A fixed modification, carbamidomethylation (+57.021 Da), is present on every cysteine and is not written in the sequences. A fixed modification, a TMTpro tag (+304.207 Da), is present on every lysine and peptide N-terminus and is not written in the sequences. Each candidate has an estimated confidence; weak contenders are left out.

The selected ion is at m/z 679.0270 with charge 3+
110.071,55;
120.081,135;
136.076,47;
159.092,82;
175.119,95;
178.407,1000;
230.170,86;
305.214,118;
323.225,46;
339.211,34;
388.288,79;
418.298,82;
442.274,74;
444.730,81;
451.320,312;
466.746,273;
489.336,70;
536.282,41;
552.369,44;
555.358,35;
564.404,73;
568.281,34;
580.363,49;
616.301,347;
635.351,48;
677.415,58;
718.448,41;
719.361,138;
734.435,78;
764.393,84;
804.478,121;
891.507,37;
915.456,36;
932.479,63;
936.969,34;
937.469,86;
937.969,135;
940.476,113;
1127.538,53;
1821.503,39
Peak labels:
120.081	imm. F
159.092	imm. W
175.119	y(1)
305.214	cleaved tag
418.298	b(1)
466.746	y(8)²⁺
489.336	b(2)
616.301	y(11)²⁺
719.361	y(6)
804.478	b(5)
891.507	b(6)
915.456	y(8)-NH3
932.479	y(8)
1127.538	y(10)-NH3
Top hit: LALSDSPDGRPGGFWR
ID confidence: highly likely, 90%
Other possibilities: none
PTMs: only the fixed ones
Elemental formula: C85[13C]7H140N24[15N]2O26
Monoisotopic mass: 2034.0608 Da
Mass error: -0.8 ppm
Matched intensity: 37%
Backbone bonds with an ion: 7 of 15
From protein: Voltage-gated potassium channel KCNC1 (KCNC1, P48547)
Protein positions: 155-170
Protein's organism: Homo sapiens
Order taken from the database: L3-D5, P7-D8, G9-R10, P11-W15

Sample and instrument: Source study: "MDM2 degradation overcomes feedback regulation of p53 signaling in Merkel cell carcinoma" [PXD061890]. Origin (species): Homo sapiens. The proteins were cleaved with trypsin. The fragmentation method was HCD, and the measurements were made on Orbitrap Fusion Lumos.